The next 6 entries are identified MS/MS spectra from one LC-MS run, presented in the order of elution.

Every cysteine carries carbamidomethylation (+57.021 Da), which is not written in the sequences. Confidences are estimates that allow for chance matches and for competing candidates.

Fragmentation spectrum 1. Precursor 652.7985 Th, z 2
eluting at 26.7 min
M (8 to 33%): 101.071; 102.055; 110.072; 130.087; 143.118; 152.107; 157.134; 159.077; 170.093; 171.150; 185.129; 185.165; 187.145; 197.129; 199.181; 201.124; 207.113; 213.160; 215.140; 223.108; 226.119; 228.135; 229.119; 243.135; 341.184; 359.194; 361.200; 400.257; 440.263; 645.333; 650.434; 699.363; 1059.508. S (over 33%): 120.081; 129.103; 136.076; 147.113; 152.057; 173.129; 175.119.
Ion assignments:
175.119 y1
645.333 y5
1059.508 y9
101.071 imm. Q
102.055 imm. E
Putative peptide: NMDGEIDNLQR
P(correct): 0.90
Elemental formula: C51H85N17O21S
Calculated monoisotopic mass: 1303.5827 Da
Precursor error: -0.2 ppm

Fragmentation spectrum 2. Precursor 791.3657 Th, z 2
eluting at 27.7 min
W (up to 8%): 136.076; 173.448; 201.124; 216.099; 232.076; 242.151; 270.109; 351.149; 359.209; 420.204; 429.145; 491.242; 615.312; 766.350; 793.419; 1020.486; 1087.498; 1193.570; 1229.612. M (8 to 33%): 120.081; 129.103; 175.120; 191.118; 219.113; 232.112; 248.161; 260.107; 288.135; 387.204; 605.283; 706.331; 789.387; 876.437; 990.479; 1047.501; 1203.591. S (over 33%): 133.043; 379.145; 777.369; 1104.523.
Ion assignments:
175.120 y1
420.204 y4
491.242 y5
605.283 y6
706.331 y7
777.369 y8
876.437 y9
990.479 y10
1047.501 y11
1104.523 y12
1203.591 y13
219.113 b2
379.145 b3
1087.498 y12-NH3
191.118 a2
351.149 a3
216.099 internal TN
232.076 internal AC
232.112 internal CV-CO
260.107 internal CV
120.081 imm. F
133.043 imm. C(cam)
Putative peptide: FACVGGNVATNAGGMR
P(correct): 0.99
Elemental formula: C64H104N22O21S2
Calculated monoisotopic mass: 1580.7188 Da
Precursor error: -1.2 ppm

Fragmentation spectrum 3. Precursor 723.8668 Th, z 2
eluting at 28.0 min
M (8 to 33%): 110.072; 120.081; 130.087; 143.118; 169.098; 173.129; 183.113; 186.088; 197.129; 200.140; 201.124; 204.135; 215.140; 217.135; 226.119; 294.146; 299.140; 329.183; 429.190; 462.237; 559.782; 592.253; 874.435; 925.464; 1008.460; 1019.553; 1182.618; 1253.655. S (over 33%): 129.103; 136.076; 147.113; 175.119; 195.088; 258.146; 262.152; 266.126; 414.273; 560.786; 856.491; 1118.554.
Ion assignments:
147.113 y1
874.435 y7
1118.554 y9
559.782 y9^2
258.146 b3
329.183 b4
129.103 y1-H2O
130.087 y1-NH3
200.140 y2-H2O
201.124 y2-NH3
120.081 imm. F
136.076 imm. Y
Putative peptide: SGIAPFYSDKYAK
P(correct): 0.90
Elemental formula: C68H99N15O20
Calculated monoisotopic mass: 1445.7191 Da
Precursor error: -0.0 ppm
Looks chimeric with: GHAYYPIVVADSR [z=2] - y1 175.119, b2 195.088, y2 262.152, b3 266.126, b4 429.190, b5 592.253, y8 856.491, y9 1019.553, y10 1182.618, y11 1253.655

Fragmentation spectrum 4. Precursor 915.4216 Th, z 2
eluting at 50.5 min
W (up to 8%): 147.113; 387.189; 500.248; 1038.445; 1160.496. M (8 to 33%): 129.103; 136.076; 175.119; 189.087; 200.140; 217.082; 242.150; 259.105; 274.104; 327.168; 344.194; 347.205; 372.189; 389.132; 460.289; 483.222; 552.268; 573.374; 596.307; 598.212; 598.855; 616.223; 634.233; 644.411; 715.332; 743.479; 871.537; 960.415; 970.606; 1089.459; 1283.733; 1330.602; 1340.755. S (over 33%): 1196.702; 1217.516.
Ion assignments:
147.113 y1
552.268 y4
715.332 y5
960.415 y7
1089.459 y8
1160.496 y9
1217.516 y10
1330.602 y11
259.105 b3
372.189 b4
500.248 b5
129.103 y1-H2O
387.189 y3-H2O
483.222 b5-NH3
596.307 b6-NH3
344.194 a4
242.150 internal IGA
136.076 imm. Y
Putative peptide: GSNIQIGAENMYFEEK
P(correct): 0.99
Elemental formula: C79H120N20O28S
Calculated monoisotopic mass: 1828.8302 Da
Precursor error: -0.8 ppm

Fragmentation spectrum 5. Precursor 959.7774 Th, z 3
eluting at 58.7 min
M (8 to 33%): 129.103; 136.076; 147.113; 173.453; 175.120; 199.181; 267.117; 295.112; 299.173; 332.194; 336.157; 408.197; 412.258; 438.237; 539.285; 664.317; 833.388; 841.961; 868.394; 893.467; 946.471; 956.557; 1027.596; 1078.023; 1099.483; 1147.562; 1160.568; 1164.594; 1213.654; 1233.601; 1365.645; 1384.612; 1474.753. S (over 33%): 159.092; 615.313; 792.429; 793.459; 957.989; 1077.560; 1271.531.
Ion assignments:
147.113 y1
332.194 y3
792.429 y7
1077.560 y10
539.285 y10^2
1164.594 y11
295.112 b2
408.197 b3
664.317 b6
129.103 y1-H2O
438.237 y8-H2O^2
1147.562 y11-NH3
267.117 a2
299.173 internal IAN
136.076 imm. Y
159.092 imm. W
Putative peptide: MYIANATGCSSIWGNSSPSTPYTVNAK
P(correct): 0.90
Elemental formula: C124H189N33O42S2
Calculated monoisotopic mass: 2876.3109 Da
Precursor error: -0.2 ppm

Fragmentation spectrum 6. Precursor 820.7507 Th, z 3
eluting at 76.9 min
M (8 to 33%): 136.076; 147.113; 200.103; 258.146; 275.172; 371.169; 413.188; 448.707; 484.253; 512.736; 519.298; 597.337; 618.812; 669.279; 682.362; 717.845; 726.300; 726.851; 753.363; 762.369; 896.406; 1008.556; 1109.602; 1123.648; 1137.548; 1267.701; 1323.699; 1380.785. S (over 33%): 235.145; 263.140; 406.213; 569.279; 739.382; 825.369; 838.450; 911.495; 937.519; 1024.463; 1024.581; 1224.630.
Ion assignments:
147.113 y1
275.172 y2
406.213 y3
519.298 y4
682.362 y5
739.382 y6
838.450 y7
937.519 y8
1008.556 y9
1109.602 y10
1224.630 y11
1323.699 y12
669.279 b6
726.300 b7
825.369 b8
413.188 b8^2
896.406 b9
448.707 b9^2
1024.463 b10
512.736 b10^2
1137.548 b11
569.279 b11^2
618.812 b12^2
726.851 b14^2
762.369 b15^2
258.146 y2-NH3
717.845 b14-H2O^2
753.363 b15-H2O^2
200.103 internal AQ
136.076 imm. Y
Putative peptide: AHCSNVGVAQLVDTAVVGYLMQK
P(correct): 0.99
Elemental formula: C106H174N30O33S2
Calculated monoisotopic mass: 2459.2301 Da
Precursor error: +0.1 ppm

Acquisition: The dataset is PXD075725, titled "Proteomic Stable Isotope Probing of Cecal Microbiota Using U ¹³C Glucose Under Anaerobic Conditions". Experimental condition: organism: mouse cecal microbiota; treatment: 100% U-13C glucose labelling; medium: deoxygenated M9 medium with 0.3 g/L sodium thioglycolate; setting: anaerobic incubation. The proteins had been digested by trypsin. Fragment spectra were generated by HCD and measured on Orbitrap Fusion Lumos.